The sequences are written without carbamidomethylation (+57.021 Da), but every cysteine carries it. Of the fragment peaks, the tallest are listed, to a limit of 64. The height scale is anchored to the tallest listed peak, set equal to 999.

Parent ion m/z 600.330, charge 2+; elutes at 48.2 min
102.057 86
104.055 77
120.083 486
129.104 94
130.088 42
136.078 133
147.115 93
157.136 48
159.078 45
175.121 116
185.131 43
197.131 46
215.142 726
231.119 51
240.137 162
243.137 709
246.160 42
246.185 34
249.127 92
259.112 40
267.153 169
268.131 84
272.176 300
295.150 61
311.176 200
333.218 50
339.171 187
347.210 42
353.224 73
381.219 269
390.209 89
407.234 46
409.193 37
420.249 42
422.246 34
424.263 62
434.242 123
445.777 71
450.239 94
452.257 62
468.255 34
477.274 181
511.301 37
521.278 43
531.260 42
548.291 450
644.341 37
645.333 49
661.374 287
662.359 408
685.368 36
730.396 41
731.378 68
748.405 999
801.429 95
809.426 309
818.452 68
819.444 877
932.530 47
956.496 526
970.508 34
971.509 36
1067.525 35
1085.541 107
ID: N[Ammonia-loss]GLLASLNSTAR (likely, 70%)
Annotation: y1 at 175.121 | a3 at 240.137 | y2 at 246.160 | b3 at 268.131 | y3 at 347.210 | a4 at 353.224 | b4 at 381.219 | a5 at 424.263 | y4 at 434.242 | b5 at 452.257 | b6-H2O at 521.278 | y5-NH3 at 531.260 | y5 at 548.291 | y6-NH3 at 644.341 | y6 at 661.374 | y7-H2O at 730.396 | y7-NH3 at 731.378 | y7 at 748.405 | y8-H2O at 801.429 | y8 at 819.444 | y9 at 932.530

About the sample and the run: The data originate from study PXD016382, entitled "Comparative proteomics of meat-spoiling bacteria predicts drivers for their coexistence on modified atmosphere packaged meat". The sample: material: bacterial cells; medium: meat simulation medium; time: exponential growth phase. The proteins underwent trypsin digestion. MS/MS on Q Exactive HF-X, fragmentation by HCD.